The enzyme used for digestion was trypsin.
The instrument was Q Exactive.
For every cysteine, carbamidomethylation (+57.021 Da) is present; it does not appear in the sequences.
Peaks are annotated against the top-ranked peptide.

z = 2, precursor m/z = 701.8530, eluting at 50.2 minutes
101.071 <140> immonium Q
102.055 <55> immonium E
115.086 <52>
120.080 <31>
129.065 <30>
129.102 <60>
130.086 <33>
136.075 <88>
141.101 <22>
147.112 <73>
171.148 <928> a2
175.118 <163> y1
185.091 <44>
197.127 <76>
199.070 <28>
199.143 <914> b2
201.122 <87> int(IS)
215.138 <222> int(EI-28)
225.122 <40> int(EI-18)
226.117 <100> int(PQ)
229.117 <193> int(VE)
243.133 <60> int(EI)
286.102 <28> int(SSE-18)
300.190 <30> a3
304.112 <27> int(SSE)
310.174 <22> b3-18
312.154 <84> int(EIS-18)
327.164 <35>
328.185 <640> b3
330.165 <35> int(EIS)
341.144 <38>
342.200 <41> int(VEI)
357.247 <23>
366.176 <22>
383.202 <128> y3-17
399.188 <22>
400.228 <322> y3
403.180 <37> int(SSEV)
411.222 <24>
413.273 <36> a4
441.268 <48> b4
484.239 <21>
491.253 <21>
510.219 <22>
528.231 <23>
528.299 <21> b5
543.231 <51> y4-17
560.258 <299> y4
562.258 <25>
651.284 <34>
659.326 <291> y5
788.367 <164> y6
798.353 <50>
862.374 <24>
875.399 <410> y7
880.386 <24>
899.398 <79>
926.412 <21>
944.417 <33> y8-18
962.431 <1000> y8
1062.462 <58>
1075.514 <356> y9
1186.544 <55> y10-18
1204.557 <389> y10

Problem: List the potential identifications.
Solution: {"VVEISSEVCPQR": "almost certain, 99%"}

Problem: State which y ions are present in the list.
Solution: y1, y3, y4, y5, y6, y7, y8, y9 and y10.